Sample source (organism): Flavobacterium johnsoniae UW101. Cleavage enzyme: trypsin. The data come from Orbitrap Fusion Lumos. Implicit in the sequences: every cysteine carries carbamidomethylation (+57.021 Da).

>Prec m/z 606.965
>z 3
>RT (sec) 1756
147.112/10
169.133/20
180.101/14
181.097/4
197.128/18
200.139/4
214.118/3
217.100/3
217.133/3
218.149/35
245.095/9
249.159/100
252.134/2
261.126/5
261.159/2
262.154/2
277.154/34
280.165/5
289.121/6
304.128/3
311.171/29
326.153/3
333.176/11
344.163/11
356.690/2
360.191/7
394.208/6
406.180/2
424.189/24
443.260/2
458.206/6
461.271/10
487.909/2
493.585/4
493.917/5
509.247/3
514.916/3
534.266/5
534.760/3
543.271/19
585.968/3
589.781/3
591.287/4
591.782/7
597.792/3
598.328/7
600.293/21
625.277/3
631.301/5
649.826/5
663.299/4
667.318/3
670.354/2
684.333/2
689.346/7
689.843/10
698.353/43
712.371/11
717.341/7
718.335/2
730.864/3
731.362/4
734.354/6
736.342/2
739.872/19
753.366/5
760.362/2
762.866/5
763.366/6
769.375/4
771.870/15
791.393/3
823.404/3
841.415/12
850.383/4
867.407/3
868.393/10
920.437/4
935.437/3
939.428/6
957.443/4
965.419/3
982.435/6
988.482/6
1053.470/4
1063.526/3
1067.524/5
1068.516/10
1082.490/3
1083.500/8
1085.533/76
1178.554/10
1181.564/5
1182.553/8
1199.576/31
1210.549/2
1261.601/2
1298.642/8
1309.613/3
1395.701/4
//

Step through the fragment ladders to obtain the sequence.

With a charge of 3+, the precursor at m/z 606.965 amounts to 1817.873 Da as a neutral molecule.

From a start of water plus a proton (19.018), the y ions read from the C-terminal end:
y1 147.112: +128.094 = K
y2 218.149: +71.037 = A
y3 333.176: +115.027 = D
y4 461.271: +128.095 = K
y5 598.328: +137.057 = H
y6 712.371: +114.043 = N
y7 841.415: +129.044 = E
y8 988.482: +147.067 = F
y9 1085.533: +97.051 = P
y10 1199.576: +114.043 = N
y11 1298.642: +99.066 = V
y12 1395.701: +97.059 = P
End of the y ladder to MH+: 423.18 = a gap, not read here

b series, read from the N-terminus, beginning at a proton (1.007):
b2 277.154: +276.147 = maybe L/I + Y; order not shown
b3 424.189: +147.035 = M(+15.99)
b? 734.354: +310.165 = a gap, not read here

These singly charged ions give only part of the sequence: [gap 276.147]M(+15.99)PVNPFENHKDAK.

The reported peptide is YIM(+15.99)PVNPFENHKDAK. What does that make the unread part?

YI accounts for the 276.147 gap (calc. 276.147).
Calculated mass 1817.877 Da; observed 1817.873 Da.

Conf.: very high, 99%
Interpreted peaks: 249.159 [a2], 1085.533 [y9], 698.353 [y12++], 218.149 [y2], 277.154 [b2], 1199.576 [y10], 311.171 [int(PVN)], 424.189 [b3], 600.293 [y10++], 169.133 [int(PV-CO)], 739.872 [y13-CH4SO++], 543.271 [y9++], 197.128 [int(PV)], 771.870 [y13++], 841.415 [y7], 344.163 [int(M(+15.99)PV)], 333.176 [y3], 712.371 [y6], 1068.516 [y9-NH3], 461.271 [y4], 147.112 [y1], 689.843 [y12-NH3++], 245.095 [int(M(+15.99)P)], 1298.642 [y11], 1182.553 [y10-NH3], 591.782 [y10-NH3++], 360.191 [b3-CH4SO], 598.328 [y5], 689.346 [y12-H2O++], 763.366 [y13-H2O++ isotope], 988.482 [y8], 734.354 [b6], 458.206 [int(M(+15.99)PVN)], 649.826 [y11++], 1181.564 [y10-H2O], 1067.524 [y9-H2O], 762.866 [y13-H2O++], 261.126 [int(IM(+15.99))], 534.266 [y9-H2O++], 753.366 [int(PFENHK)], 200.139 [y2-H2O], 591.287 [y10-H2O++], 1395.701 [y12], 534.760 [y9-NH3++], 823.404 [y7-H2O], 509.247 [int(ENHK)], 514.916 [y13+++], 217.100 [int(M(+15.99)P-CO)], 214.118 [int(VN)], 356.690 [y6++], 406.180 [b3-H2O], 684.333 [int(PVNPFE)], 443.260 [y4-H2O], 670.354 [b6-CH4SO]